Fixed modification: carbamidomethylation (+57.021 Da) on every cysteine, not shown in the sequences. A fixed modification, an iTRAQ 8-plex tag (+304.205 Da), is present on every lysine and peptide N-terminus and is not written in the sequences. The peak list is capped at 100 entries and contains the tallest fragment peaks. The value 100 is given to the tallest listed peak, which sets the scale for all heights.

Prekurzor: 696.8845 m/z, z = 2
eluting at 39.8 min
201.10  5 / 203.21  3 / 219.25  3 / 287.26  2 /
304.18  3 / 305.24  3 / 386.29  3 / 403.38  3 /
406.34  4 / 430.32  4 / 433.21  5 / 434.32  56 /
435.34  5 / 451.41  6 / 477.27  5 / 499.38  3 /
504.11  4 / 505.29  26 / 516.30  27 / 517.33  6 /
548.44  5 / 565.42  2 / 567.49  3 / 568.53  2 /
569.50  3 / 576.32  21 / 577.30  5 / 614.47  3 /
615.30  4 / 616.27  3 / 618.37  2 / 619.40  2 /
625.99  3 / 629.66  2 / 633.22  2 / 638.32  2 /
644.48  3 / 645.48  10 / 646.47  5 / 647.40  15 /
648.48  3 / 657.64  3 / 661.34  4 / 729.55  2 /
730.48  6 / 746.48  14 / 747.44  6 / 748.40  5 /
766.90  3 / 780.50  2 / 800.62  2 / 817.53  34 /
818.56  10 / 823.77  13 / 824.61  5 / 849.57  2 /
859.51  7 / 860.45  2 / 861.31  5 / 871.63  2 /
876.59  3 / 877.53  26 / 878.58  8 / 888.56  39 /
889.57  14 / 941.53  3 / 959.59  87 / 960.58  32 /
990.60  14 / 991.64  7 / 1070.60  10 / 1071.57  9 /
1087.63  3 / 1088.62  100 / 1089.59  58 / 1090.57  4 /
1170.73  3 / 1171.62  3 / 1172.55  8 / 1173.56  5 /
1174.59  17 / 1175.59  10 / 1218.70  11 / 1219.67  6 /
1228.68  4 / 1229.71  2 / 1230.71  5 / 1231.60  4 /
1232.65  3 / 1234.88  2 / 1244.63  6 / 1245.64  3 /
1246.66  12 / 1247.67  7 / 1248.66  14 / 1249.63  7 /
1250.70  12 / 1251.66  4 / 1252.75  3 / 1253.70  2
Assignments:
304.18,y2
403.38,y3
516.30,y4
645.48,y5
746.48,y6
817.53,y7
888.56,y8
959.59,y9
434.32,b1
505.29,b2
576.32,b3
647.40,b4
877.53,b6
990.60,b7
1218.70,b9
287.26,y2-NH3
386.29,y3-NH3
499.38,y4-NH3
941.53,y9-H2O
730.48,b5-H2O
859.51,b6-H2O
406.34,a1
477.27,a2
548.44,a3
619.40,a4
435.34,b1 13C
517.33,y4 13C
577.30,b3 13C
646.47,y5 13C
648.48,b4 13C
747.44,y6 13C
818.56,y7 13C
860.45,b6-H2O 13C
878.58,b6 13C
889.57,y8 13C
960.58,y9 13C
991.64,b7 13C
1219.67,b9 13C
Assignment: EAAATEIVER, 0.99
Modifications: only the fixed ones
Intensity explained: 55%
Bond coverage: 9 of 9
Source protein: Probable proline--tRNA ligase, mitochondrial (Pars2, Q5M7W7)
Precursor neutral mass: 1391.754 Da

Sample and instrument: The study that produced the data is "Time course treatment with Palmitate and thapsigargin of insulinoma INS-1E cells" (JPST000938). Biological source: Rattus rattus. The proteins underwent trypsin digestion. The mass spectrometer used was LTQ Orbitrap Velos, with CID as the fragmentation method. Fragment m/z values are accurate only to about 0.5.